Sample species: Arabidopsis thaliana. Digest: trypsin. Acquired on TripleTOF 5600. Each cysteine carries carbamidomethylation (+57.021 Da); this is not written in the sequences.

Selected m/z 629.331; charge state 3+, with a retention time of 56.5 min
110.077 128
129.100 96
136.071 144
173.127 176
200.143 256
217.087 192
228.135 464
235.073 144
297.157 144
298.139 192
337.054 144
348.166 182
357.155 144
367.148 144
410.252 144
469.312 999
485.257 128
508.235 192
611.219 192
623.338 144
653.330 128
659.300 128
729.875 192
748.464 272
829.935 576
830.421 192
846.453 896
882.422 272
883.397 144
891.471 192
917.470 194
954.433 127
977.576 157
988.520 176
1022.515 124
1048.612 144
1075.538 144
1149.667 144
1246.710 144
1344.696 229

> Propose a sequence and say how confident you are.
  NLSLNPTASAAPVT[Phospho]PPKK (confidence 99%)

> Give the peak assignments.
{"b2": 228.14, "b3-H2O": 297.16, "b3-NH3": 298.14, "y8-H3PO4^2": 410.25, "y4": 469.31, "prec-H2O^3": 623.34, "y14^2": 729.88, "y7-H3PO4": 748.46, "y16^2": 829.94, "y7": 846.45, "y8": 917.47, "y10-H3PO4": 977.58, "y9": 988.52, "b11-H2O": 1022.52, "y11-H3PO4": 1048.61, "y10": 1075.54, "y12-H3PO4": 1149.67, "y13-H3PO4": 1246.71, "y13": 1344.70}

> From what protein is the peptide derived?
TOM1-like protein 3 (TOL3, Q9LPL6), residues 453 to 470 (not unique: other genes encoding it, 1).

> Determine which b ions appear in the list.
b2.

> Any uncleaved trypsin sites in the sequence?
1 found, after K17.

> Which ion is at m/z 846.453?
The signal at m/z 846.453 is annotated y7: the last 7 residues (PVTPPKK), charge 1+.